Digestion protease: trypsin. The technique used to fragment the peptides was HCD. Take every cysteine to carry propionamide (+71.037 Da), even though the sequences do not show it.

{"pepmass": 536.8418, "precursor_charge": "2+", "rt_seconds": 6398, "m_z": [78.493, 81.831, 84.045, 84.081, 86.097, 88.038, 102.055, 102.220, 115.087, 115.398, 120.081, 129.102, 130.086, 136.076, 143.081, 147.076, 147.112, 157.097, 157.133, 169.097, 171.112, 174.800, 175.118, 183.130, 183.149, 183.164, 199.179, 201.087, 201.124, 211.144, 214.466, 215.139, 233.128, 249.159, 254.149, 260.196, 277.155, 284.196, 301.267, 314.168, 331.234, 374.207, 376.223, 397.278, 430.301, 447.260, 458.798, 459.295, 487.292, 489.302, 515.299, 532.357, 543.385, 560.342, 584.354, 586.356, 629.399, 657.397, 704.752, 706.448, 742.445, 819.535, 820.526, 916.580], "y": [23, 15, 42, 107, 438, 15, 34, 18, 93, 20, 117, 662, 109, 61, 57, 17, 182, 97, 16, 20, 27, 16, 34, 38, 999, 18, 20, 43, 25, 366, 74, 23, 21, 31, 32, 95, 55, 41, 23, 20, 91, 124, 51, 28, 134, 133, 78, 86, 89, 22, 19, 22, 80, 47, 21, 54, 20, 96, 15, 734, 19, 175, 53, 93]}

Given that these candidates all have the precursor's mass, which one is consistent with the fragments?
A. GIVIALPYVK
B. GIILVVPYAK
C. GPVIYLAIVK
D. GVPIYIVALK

D, which is GVPIYIVALK.

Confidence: 99%
Peak labels:
y1 +K: 147.112
y2 +L: 260.196
y3 +A: 331.234
y4 +V: 430.301
y5 +I: 543.385
y6 +Y: 706.448
y7 +I: 819.535
y8 +P: 916.580
y8²⁺: 458.798
b2 +GV: 157.097
b3 +P: 254.149
b7: 742.445
y1-NH3: 130.086
a2: 129.102
internal-VA: 171.112
internal-PI-CO: 183.149
internal-PI: 211.144
internal-IY-CO: 249.159
internal-IY: 277.155
internal-IVA: 284.196
internal-PIY: 374.207
internal-YIV: 376.223
internal-IVAL: 397.278
internal-YIVA: 447.260
internal-PIYI: 487.292
internal-PIYIV: 586.356
internal-PIYIVA: 657.397
K-NH3 immonium: 84.081
L/I immonium: 86.097
Y immonium: 136.076
y8²⁺ iso1: 459.295